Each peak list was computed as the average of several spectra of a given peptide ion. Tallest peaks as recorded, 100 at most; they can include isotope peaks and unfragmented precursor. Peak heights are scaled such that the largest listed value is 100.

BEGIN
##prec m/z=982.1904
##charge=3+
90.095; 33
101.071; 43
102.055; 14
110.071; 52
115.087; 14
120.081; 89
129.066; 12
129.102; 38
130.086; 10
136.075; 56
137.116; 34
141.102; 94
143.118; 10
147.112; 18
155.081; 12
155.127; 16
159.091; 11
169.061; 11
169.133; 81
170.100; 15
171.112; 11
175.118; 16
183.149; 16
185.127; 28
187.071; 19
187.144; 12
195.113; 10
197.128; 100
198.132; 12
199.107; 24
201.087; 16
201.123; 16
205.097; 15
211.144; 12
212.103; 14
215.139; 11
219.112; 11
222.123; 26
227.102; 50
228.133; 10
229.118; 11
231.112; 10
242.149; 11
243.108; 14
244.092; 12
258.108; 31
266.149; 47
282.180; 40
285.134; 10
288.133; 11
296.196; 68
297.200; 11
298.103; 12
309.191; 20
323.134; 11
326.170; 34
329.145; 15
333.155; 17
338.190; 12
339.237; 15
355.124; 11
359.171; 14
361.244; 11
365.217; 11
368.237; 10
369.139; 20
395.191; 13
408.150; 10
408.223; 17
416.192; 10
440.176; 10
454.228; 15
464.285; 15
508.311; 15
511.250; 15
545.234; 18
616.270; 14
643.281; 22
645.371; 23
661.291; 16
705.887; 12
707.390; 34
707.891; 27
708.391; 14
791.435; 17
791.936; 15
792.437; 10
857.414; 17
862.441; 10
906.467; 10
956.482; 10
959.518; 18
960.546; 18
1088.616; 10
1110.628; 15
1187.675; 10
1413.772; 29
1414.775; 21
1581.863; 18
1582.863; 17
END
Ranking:
1) FGQGEAAPVVAPAPAPAPEVQTK(hib)HFTLK [99%]
Explained intensity: 44%
Protein's organism: Escherichia coli
Order taken from the database: F1-G2, G4-A7, P8-V9, P12-A15, P16-A17, P18-E19, T22-K23, T26-L27
Assignments: 147.112 is y1, 361.244 is y3, 508.311 is y4, 645.371 is y5, 960.546 is y7, 1088.616 is y8, 1187.675 is y9, 1413.772 is y11, 707.390 is y11(2+), 1581.863 is y13, 791.435 is y13(2+), 959.518 is y17(2+), 205.097 is b2, 333.155 is b3, 661.291 is b7, 857.414 is b9, 956.482 is b10, 129.102 is y1-18, 130.086 is y1-17, 643.281 is b7-18, 243.108 is int GQG, 258.108 is int GEA, 266.149 is int PAP, 296.196 is int PVV, 326.170 is int PEV, 329.145 is int GEAA, 395.191 is int PAPE, 454.228 is int PEVQ, 464.285 is int PVVAP, 101.071 is imm. Q, 102.055 is imm. E, 110.071 is imm. H, 120.081 is imm. F, 297.200 is int PVV 13C, 707.891 is y11(2+) 13C, 708.391 is y11(2+) 13C2, 791.936 is y13(2+) 13C, 792.437 is y13(2+) 13C2, 1414.775 is y11 13C, 1582.863 is y13 13C

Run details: Organism(s): Escherichia coli. The peptide ions were fragmented by HCD.